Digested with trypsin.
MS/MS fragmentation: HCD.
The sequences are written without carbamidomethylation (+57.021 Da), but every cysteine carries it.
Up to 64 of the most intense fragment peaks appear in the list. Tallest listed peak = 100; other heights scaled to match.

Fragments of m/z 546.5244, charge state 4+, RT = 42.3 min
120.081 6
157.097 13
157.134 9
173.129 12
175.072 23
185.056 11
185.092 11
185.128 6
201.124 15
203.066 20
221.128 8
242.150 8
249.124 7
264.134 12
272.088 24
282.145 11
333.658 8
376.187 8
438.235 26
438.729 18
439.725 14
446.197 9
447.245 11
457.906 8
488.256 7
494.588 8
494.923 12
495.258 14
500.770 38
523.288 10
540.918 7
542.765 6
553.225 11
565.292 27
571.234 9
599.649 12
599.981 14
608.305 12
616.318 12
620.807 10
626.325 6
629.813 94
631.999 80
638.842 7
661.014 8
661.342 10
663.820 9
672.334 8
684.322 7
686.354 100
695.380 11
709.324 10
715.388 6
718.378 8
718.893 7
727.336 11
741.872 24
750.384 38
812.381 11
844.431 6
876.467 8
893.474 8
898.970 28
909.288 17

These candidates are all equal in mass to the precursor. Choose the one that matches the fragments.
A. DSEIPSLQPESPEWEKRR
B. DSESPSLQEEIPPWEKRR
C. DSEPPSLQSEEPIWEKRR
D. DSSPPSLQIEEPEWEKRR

Which one? D, DSSPPSLQIEEPEWEKRR.

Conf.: 99%
Matched peaks:
157.097	internal SP-CO
173.129	internal SL-CO
175.072	a2
185.056	b2-H2O
185.092	internal SP
201.124	internal SL
203.066	b2
242.150	internal LQ
264.134	internal SPP-H2O
272.088	b3-H2O
282.145	internal SPP
457.906	y10(3+)
500.770	y7(2+)
523.288	internal PPSLQ
553.225	b6-H2O
565.292	y8(2+)
571.234	b6
599.649	y14(3+)
599.981	y14(3+) M+1
620.807	y9-H2O(2+)
629.813	y9(2+)
631.999	y15(3+)
661.014	y16(3+)
661.342	y16(3+) M+1
684.322	b7
686.354	y10(2+)
741.872	y11-NH3(2+)
750.384	y11(2+)
812.381	b8
898.970	y14(2+)